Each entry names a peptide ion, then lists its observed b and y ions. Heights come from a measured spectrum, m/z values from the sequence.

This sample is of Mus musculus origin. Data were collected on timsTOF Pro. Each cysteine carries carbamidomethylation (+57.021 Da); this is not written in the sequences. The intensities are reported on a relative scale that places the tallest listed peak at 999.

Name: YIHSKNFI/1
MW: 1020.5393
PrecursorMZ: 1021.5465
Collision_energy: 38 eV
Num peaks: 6
414.214 506 b3
608.340 584 y5
629.341 856 b5
743.383 623 b6
745.399 999 y6
890.452 285 b7

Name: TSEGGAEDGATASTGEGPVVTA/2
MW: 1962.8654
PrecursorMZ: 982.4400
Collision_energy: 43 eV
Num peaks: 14
389.239 110 y4
486.292 695 y5
503.210 317 b6
543.314 487 y6
632.252 731 b7
729.378 999 y8
747.279 634 b8
804.301 256 b9
830.425 573 y9
875.338 317 b10
917.457 451 y10
976.385 658 b11
1047.422 256 b12
1089.542 500 y12

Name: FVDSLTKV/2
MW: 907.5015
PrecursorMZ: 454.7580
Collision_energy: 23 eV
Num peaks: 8
347.229 462 y3
362.171 39 b3
449.203 308 b4
460.313 229 y4
547.345 241 y5
662.372 999 y6
663.335 332 b6
761.440 261 y7